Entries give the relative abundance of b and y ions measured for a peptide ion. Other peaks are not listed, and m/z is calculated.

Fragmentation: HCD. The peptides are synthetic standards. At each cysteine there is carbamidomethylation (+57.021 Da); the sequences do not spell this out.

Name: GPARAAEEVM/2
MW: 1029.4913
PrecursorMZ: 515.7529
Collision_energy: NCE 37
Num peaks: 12
150.058 35 y1
155.081 2 b2
226.119 1 b3
249.127 8 y2
327.172 3 b7^2+
382.220 6 b4
391.693 3 b8^2+
453.257 2 b5
524.294 7 b6
653.337 32 b7
782.379 100 b8
881.448 10 b9

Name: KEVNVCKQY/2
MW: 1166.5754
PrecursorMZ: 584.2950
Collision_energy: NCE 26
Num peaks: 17
182.081 6 y1
258.145 6 b2
310.140 24 y2
357.213 13 b3
429.729 4 b7^2+
438.235 24 y3
471.256 7 b4
493.758 100 b8^2+
570.325 30 b5
598.265 30 y4
697.334 9 y5
730.355 21 b6
811.377 21 y6
858.450 85 b7
910.445 29 y7
986.509 3 b8
1039.488 33 y8

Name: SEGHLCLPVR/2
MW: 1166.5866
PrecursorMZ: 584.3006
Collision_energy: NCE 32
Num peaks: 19
175.119 22 y1
217.082 9 b2
274.103 5 b3
274.187 2 y2
371.240 31 y3
411.162 39 b4
447.753 44 y7^2+
476.263 50 y8^2+
484.324 19 y4
497.245 2 b9^2+
524.246 17 b5
540.785 9 y9^2+
644.355 97 y5
684.277 10 b6
757.439 100 y6
797.361 10 b7
894.498 8 y7
951.519 23 y8
993.482 2 b9

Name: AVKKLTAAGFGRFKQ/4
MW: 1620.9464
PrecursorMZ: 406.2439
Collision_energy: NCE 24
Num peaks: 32
147.076 24 y1
171.113 18 b2
270.697 4 b5^2+
275.171 1 y2
299.208 1 b3
304.168 2 y8^3+
321.221 5 b6^2+
327.847 2 y9^3+
356.739 4 b7^2+
361.530 4 y10^3+
391.719 8 y6^2+
392.258 2 b8^2+
400.912 3 b12^3+
420.230 33 y7^2+
427.303 4 b4
441.923 6 y12^3+
449.935 4 b13^3+
455.748 46 y8^2+
484.621 100 y13^3+
491.267 36 y9^2+
492.633 15 b14^3+
517.644 21 y14^3+
540.387 4 b5
541.791 14 y10^2+
598.333 11 y11^2+
635.362 6 y5
641.434 3 b6
662.380 13 y12^2+
712.472 1 b7
782.431 2 y6
839.452 5 y7
910.489 2 y8

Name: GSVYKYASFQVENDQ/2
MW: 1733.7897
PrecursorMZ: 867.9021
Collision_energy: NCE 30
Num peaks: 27
145.061 2 b2
147.076 100 y1
244.129 79 b3
262.103 75 y2
376.146 40 y3
407.193 21 b4
502.248 4 b9^2+
505.189 21 y4
535.287 15 b5
566.277 12 b10^2+
604.257 18 y5
615.811 7 b11^2+
680.333 14 b12^2+
698.351 33 b6
732.316 11 y6
769.388 55 b7
794.868 5 b14^2+
856.420 25 b8
879.384 3 y7
1003.488 24 b9
1131.547 35 b10
1230.615 28 b11
1328.612 6 y11
1359.658 15 b12
1473.701 7 b13
1491.675 7 y12
1588.728 4 b14

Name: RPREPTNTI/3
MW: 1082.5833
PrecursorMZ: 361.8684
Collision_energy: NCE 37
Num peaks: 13
132.102 62 y1
205.635 32 b3^2+
233.150 12 y2
254.161 30 b2
270.156 100 b4^2+
318.682 28 b5^2+
347.193 32 y3
369.206 44 b6^2+
410.262 9 b3
426.228 71 b7^2+
476.752 8 b8^2+
737.405 5 b6
851.448 3 b7

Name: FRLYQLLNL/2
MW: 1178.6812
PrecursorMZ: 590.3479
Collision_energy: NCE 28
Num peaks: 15
132.102 9 y1
246.145 50 y2
304.177 3 b2
354.695 16 b5^2+
359.229 5 y3
411.237 18 b6^2+
417.261 2 b3
467.779 8 b7^2+
472.313 2 y4
524.801 3 b8^2+
580.324 10 b4
708.383 45 b5
821.467 86 b6
934.551 100 b7
1048.594 21 b8

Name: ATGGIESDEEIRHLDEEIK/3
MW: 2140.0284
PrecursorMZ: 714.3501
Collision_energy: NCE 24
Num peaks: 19
147.113 4 y1
173.092 21 b2
260.197 7 y2
287.135 7 b4
400.219 8 b5
518.282 3 y4
576.822 3 y9^2+
641.344 1 y10^2+
705.865 7 y11^2+
754.871 1 b14^2+
763.378 4 y12^2+
806.894 25 y13^2+
871.416 73 y14^2+
927.958 16 y15^2+
941.427 5 b17^2+
956.468 16 y16^2+
984.979 100 y17^2+
997.969 1 b18^2+
1035.503 5 y18^2+

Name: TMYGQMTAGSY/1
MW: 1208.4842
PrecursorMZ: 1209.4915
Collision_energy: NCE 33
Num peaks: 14
182.081 21 y1
233.095 100 b2
269.113 19 y2
326.135 19 y3
396.159 53 b3
397.172 21 y4
453.180 30 b4
498.219 23 y5
581.239 79 b5
629.260 26 y6
712.279 32 b6
813.327 9 b7
884.364 11 b8
941.386 11 b9

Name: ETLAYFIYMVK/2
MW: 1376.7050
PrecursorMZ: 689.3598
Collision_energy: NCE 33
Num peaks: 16
147.113 24 y1
231.098 32 b2
246.181 22 y2
344.182 20 b3
377.222 36 y3
415.219 11 b4
482.254 3 y7^2+
540.285 63 y4
578.282 2 b5
653.369 44 y5
725.350 4 b6
800.438 97 y6
963.501 100 y7
1034.538 70 y8
1147.622 26 y9
1248.670 1 y10

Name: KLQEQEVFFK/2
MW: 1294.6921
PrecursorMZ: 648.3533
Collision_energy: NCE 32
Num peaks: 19
147.113 83 y1
242.186 22 b2
294.181 100 y2
370.245 17 b3
378.698 9 b6^2+
428.232 2 b7^2+
441.250 70 y3
499.287 7 b4
540.318 33 y4
627.346 9 b5
669.361 17 y5
756.389 41 b6
797.419 24 y6
855.457 59 b7
926.462 43 y7
1002.525 52 b8
1054.520 65 y8
1149.594 17 b9
1167.604 54 y9

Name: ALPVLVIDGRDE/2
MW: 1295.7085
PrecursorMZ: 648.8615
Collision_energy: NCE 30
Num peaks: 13
185.128 15 b2
282.181 15 b3
458.740 2 y8^2+
476.210 37 y4
494.334 9 b5
556.801 84 y10^2+
591.237 35 y5
593.402 8 b6
704.321 76 y6
803.389 77 y7
916.473 100 y8
1015.542 18 y9
1112.595 31 y10

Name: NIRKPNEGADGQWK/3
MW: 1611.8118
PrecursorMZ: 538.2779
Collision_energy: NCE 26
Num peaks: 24
147.113 58 y1
228.134 12 b2
333.192 47 y2
362.217 7 b6^2+
384.235 9 b3
426.738 29 b7^2+
455.249 17 b8^2+
490.767 13 b9^2+
512.330 19 b4
518.272 54 y4
548.281 100 b10^2+
551.252 26 y10^2+
576.791 10 b11^2+
615.299 9 y11^2+
633.299 27 y5
640.821 94 b12^2+
693.350 34 y12^2+
704.336 21 y6
723.426 5 b6
733.860 34 b13^2+
749.892 8 y13^2+
761.358 49 y7
890.400 11 y8
1280.634 5 b12

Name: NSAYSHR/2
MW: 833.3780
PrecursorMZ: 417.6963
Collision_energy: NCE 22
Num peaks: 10
175.119 15 y1
202.082 60 b2
273.119 26 b3
281.640 4 y4^2+
312.178 8 y2
317.159 19 y5^2+
360.675 55 y6^2+
399.210 44 y3
562.273 95 y4
633.310 100 y5